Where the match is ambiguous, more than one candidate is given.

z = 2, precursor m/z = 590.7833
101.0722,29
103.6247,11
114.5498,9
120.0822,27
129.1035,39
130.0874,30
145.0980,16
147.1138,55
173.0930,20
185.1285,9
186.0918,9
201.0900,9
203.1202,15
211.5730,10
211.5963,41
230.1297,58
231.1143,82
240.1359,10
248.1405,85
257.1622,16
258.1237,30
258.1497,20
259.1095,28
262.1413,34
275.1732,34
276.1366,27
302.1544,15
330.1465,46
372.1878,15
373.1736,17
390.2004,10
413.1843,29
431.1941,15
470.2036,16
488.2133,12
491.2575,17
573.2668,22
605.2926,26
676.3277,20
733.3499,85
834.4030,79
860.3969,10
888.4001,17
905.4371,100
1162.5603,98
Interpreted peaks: 147.1138: y1; 275.1732: y2; 605.2926: y5; 676.3277: y6; 733.3499: y7; 834.4030: y8; 905.4371: y9; 276.1366: b2; 129.1035: y1-H2O; 130.0874: y1-NH3; 257.1622: y2-H2O; 258.1497: y2-NH3; 258.1237: b2-H2O; 259.1095: b2-NH3; 330.1465: b3-NH3; 431.1941: b4-NH3; 488.2133: b5-NH3; 888.4001: b9-H2O; 101.0722: a1; 248.1405: a2; 145.0980: internal AT-CO; 173.0930: internal AT; 120.0822: immonium F
Suggested sequence: QFATGANSEQK
Est. probability: 99%
Chemical formula: C49H77N15O19
Precursor error: +0.0 ppm
Intensity explained: 61%
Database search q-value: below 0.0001
Protein: 5-methyltetrahydropteroyltriglutamate--homocysteine methyltransferase (metE, P80877)
Protein positions: 387-397
Protein's organism: Bacillus subtilis
Precursor neutral mass: 1179.552 Da
Stretches of unproven order: Q1-F2, N7-E9

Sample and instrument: Sample organism: Bacillus subtilis subsp. subtilis str. 168. Experimental condition: strain: 168. The peptides result from digestion with trypsin. The peptides were measured on Q Exactive.